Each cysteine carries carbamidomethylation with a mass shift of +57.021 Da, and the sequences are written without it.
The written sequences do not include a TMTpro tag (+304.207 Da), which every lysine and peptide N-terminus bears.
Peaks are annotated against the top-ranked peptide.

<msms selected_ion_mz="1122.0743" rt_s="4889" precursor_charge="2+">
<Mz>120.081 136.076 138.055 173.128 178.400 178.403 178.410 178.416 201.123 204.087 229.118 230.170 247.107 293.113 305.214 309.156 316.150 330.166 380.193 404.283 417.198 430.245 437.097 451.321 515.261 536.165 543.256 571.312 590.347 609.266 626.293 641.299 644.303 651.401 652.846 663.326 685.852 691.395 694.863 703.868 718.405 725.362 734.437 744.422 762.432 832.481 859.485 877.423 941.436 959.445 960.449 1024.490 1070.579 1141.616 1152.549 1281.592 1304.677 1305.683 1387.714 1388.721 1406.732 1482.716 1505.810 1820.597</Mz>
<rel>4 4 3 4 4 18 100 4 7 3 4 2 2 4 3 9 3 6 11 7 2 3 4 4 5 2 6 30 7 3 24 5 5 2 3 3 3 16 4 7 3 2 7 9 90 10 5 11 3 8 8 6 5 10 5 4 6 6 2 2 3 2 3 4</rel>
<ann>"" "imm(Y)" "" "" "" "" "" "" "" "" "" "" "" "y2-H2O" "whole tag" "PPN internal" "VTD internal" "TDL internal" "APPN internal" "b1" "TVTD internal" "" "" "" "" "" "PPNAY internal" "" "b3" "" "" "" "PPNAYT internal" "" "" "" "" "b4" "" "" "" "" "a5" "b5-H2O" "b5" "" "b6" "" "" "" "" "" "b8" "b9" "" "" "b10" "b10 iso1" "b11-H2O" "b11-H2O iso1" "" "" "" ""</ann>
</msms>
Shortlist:
- VGETAPPNAYTVTDLVEY	90%
Calculated mass: 2242.1330 Da | Precursor error: +0.5 ppm | Matched intensity: 41% | Bonds covered: 8 of 17 | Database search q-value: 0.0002 | Organism: Homo sapiens | Neutral mass: 2242.134 Da | Peptide ends: one end was not made by the enzyme | Order taken from the database: G2-E3, P7-N8, T11-Y18

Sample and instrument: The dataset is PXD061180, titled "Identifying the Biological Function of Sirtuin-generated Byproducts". The biological source of the sample is Homo sapiens. The protease here was trypsin. Fragmentation was carried out by HCD, with Orbitrap Fusion Lumos as the instrument.